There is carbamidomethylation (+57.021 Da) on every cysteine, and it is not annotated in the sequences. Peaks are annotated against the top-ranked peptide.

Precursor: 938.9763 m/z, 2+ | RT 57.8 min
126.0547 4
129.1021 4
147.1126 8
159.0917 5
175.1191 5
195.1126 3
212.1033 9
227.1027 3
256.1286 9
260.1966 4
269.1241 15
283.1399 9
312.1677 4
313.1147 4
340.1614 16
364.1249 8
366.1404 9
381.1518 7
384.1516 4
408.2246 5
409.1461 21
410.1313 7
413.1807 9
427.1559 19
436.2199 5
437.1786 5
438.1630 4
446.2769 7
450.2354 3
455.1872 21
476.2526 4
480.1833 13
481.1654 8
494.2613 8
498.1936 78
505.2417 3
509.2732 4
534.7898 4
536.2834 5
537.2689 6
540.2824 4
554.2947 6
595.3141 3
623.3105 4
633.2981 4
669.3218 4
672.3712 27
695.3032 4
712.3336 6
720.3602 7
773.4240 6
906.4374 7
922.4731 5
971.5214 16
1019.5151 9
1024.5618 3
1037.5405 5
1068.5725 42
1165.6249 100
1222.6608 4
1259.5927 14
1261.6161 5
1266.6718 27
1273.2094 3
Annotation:
y10: 1165.6249
b5: 498.1936
y9: 1068.5725
y5: 672.3712
y11: 1266.6718
b4-18: 409.1461
b4: 427.1559
y8: 971.5214
internal GPNA: 340.1614
internal GPN: 269.1241
b5-18: 480.1833
internal PEW: 413.1807
internal PNA: 283.1399
internal PN: 212.1033
b5-17: 481.1654
internal PPPTT: 494.2613
y1: 147.1126
b9: 906.4374
b4-17: 410.1313
y3: 446.2769
internal PTTPEW: 712.3336
y6: 773.4240
imm W: 159.0917
b7-17: 695.3032
y9^2: 534.7898
y2: 260.1966
y1-18: 129.1021
b3: 313.1147
internal PP: 195.1126
internal PE: 227.1027
Putative IDs:
- [+43.0058]-DGPNALTPPPTTPEWIK (prob. 0.99)
Mods: carbamylation on the N-terminus; Calculated mass: 1875.9367 Da; Mass error: +0.7 ppm; Bonds covered: 12 of 16; From protein: Sodium/potassium-transporting ATPase subunit alpha-1 (ATP1A1, P05023); Location: 75-91; Species: Homo sapiens; Observed mass: 1875.938 Da; Order not shown by the fragments: D1-P3, P10-T11, P13-E14

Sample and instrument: The sample under study is from Homo sapiens. Recorded for this sample: clinical group: histologically normal; time: adult; material: monocytes; extract: basic reversed-phase peptide fractionation; method: basic reversed-phase fractionation, LTQ Orbitrap Elite; fraction: 11. Cleaved with trypsin. Fragmented using HCD.